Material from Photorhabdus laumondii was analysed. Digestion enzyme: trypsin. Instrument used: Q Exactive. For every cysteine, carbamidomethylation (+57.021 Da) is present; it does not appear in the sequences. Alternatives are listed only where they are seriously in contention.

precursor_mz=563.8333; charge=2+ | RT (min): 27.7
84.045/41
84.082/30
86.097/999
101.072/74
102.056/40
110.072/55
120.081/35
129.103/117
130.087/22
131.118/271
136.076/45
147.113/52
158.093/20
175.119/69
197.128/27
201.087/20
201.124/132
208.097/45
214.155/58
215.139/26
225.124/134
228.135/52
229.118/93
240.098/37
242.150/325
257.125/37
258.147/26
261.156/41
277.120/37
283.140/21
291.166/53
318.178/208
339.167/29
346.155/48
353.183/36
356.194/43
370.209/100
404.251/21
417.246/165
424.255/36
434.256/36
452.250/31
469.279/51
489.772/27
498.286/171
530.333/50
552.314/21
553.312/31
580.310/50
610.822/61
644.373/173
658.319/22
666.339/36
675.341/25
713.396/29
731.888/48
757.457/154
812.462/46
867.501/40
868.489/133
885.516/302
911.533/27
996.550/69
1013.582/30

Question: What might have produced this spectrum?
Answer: IQQINIVGNK (0.99)

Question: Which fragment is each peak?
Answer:
  84.045 imm Q-NH3
  84.082 imm K-NH3
  86.097 imm L/I
  101.072 imm Q
  129.103 y1-H2O
  130.087 y1-NH3
  147.113 y1
  214.155 a2
  225.124 b2-NH3
  228.135 int. IN
  242.150 b2
  257.125 int. QQ
  261.156 y2
  318.178 y3
  353.183 b3-NH3
  356.194 int. QIN
  370.209 b3
  417.246 y4
  469.279 int. QINI
  530.333 y5
  580.310 b5-NH3
  644.373 y6
  757.457 y7
  868.489 y8-NH3
  885.516 y8
  996.550 y9-NH3
  1013.582 y9

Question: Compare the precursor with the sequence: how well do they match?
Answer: The calculated m/z equals 563.8326; accordingly, the error equals +1.3 ppm.